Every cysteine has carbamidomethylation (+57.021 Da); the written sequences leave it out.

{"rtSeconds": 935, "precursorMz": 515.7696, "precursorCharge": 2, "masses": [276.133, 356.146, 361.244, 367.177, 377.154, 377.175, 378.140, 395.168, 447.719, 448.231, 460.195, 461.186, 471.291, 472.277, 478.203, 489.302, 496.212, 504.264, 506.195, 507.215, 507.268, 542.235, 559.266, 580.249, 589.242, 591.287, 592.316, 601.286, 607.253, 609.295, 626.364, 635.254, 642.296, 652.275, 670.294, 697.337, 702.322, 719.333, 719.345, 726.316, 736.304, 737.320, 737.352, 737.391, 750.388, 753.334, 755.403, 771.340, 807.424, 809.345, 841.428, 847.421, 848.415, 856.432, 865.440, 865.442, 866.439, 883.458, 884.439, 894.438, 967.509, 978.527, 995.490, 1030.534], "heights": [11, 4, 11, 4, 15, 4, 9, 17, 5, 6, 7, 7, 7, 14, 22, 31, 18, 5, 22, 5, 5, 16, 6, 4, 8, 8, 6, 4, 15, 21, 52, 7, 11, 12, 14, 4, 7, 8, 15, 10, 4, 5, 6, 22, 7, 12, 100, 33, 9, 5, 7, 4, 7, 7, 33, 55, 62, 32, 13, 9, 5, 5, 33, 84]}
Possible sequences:
1. FQEHQTLK 99%
Mods: none
Elemental formula: C46H71N13O14
Monoisotopic mass: 1029.5243 Da
Matched intensity: 61%
Bonds covered: 6 of 7
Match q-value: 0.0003
Neutral mass: 1029.525 Da
Order taken from the database: L7-K8
Assignments:
  361.244 y(3)
  489.302 y(4)
  626.364 y(5)
  755.403 y(6)
  883.458 y(7)
  276.133 b(2)
  542.235 b(4)
  670.294 b(5)
  771.340 b(6)
  471.291 y(4)-H2O
  472.277 y(4)-NH3
  737.391 y(6)-H2O
  865.442 y(7)-H2O
  866.439 y(7)-NH3
  753.334 b(6)-H2O
  642.296 a(5)
  1030.534 precursor
  377.154 int. QEH-H2O
  395.168 int. QEH
  496.212 int. EHQT

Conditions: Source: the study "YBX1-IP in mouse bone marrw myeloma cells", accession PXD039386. The biological material was derived from Mus musculus. Proteins interacting with YBX1 were immunoprecipitated from total lysate of mouse bone marrow myeloma cells using a YBX1 antibody and identified by mass spectrometry. Recorded for this sample: material: bone marrow myeloma cells; treatment: immunoprecipitation with anti-YBX1 antibody; extract: YBX1 immunoprecipitate, in-gel trypsin digest. The proteins had been digested by trypsin. The instrument in this experiment was Q Exactive HF; ions were fragmented by CID.